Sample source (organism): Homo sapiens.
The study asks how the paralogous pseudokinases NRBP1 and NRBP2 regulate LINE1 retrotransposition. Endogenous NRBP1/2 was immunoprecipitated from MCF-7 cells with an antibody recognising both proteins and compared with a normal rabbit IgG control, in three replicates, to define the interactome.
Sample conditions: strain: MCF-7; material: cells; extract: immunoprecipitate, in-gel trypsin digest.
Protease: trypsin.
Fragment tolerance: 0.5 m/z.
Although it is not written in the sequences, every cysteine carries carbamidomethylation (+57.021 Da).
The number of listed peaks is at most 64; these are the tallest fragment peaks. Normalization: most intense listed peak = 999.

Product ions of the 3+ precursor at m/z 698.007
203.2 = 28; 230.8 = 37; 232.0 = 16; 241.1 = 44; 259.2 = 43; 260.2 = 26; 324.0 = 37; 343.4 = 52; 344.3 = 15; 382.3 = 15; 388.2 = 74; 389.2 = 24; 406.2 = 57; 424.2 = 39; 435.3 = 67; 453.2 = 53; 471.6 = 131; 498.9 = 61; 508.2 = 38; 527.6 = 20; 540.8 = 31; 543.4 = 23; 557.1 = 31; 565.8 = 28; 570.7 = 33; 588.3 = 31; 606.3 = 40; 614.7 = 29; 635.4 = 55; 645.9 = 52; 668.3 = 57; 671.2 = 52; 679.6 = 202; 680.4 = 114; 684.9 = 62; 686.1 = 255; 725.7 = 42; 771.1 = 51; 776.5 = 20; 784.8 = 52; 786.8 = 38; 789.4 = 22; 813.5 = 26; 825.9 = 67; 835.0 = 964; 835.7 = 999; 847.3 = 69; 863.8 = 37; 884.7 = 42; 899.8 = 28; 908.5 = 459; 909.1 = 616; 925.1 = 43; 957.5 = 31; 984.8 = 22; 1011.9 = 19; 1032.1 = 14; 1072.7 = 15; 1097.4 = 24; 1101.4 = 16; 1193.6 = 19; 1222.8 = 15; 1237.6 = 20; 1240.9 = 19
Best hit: [Acetyl]-FSM[Oxidation]PGFKGEGPDVDVNLPK, 85%; alternatively something else, 15%
Modifications: acetylation on the N-terminus and oxidation on M3; Chemical formula: C94H142N22O30S; Monoisotopic mass: 2090.9983 Da; Backbone bonds with an ion: 7 of 18; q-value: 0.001; Protein: Neuroblast differentiation-associated protein AHNAK (AHNAK, Q09666); Measured neutral mass: 2090.999 Da; Order not fixed by the main ion series: F1-S2, P4-E9, D12-V15, N16-L17, P18-K19
Identified fragments:
- 835.0: y16 2+
- 908.5: y17 2+
- 471.6: y4
- 498.9: y9 2+
- 259.2: b2-H2O
- 925.1: b17 2+
- 424.2: b3
- 527.6: y10 2+
- 1193.6: b11